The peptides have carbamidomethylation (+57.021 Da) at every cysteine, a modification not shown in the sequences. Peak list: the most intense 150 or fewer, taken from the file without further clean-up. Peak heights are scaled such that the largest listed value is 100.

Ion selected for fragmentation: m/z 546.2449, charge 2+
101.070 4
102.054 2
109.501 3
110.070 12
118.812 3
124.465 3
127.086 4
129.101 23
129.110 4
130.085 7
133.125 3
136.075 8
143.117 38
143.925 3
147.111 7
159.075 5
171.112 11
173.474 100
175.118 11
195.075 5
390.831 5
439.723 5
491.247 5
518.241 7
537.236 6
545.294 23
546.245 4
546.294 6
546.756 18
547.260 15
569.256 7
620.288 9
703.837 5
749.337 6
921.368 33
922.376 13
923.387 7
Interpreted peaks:
a_2 143.117
y_9 921.368
y_1-H2O 129.101
y_9 M+1 922.376
b_2 171.112
y_6 620.288
y_1-NH3 130.085
y_1 147.111
y_9 M+2 923.387
p-H2O++ 537.236
y_7 749.337
y_5 491.247
p++ 546.245
imm E 102.054
Hits:
- GLGDEEEGSAK [99%]
Mods: none
Error: -2.4 ppm
Intensity explained: 40%
Cleavages seen: 5 of 10
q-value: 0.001
Order not fixed by the main ion series: G1-L2, G3-D4, E7-A10

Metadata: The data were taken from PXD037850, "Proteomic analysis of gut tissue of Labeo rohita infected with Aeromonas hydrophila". Taxonomy: Labeo rohita. Experimental condition: material: intestine tissue; treatment: vehicle (PBS injection); time: 48 hours post infection. Proteolysis: trypsin. Tandem mass spectra were obtained on Orbitrap Fusion by means of HCD fragmentation.